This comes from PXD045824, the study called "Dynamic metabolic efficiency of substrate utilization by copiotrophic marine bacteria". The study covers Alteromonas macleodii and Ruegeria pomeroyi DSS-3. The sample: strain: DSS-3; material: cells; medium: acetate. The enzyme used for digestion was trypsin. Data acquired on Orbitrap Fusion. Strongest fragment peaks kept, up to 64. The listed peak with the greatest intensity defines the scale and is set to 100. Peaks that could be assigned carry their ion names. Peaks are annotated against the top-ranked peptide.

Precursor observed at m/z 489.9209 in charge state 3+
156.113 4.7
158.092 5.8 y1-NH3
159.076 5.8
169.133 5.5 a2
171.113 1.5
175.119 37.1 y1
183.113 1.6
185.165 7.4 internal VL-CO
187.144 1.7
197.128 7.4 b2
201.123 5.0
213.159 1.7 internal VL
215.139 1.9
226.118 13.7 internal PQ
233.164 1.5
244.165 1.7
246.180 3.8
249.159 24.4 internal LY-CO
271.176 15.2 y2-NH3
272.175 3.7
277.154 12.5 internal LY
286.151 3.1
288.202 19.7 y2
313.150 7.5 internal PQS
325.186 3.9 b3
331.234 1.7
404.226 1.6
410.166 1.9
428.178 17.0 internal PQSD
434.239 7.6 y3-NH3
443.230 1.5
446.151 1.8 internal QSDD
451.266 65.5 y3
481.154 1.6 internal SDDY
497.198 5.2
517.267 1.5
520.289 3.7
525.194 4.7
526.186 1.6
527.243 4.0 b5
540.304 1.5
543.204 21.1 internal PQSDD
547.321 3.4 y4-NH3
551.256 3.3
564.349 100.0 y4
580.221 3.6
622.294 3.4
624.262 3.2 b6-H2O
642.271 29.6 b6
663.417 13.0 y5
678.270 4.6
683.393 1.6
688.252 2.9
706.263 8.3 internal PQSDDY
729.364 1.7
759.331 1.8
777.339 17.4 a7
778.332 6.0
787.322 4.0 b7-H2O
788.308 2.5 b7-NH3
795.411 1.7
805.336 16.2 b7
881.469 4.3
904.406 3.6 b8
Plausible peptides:
- VPQSDDYVLYIR, probability 0.99
Modifications: none; Elemental formula: C67H102N16O21; Explained intensity: 83%; From protein: BNR/Asp-box repeat domain protein (SPO2210, Q5LRB9); Organism: Ruegeria pomeroyi; Observed mass: 1466.741 Da; Order not fixed by the main ion series: V1-P2, S4-D5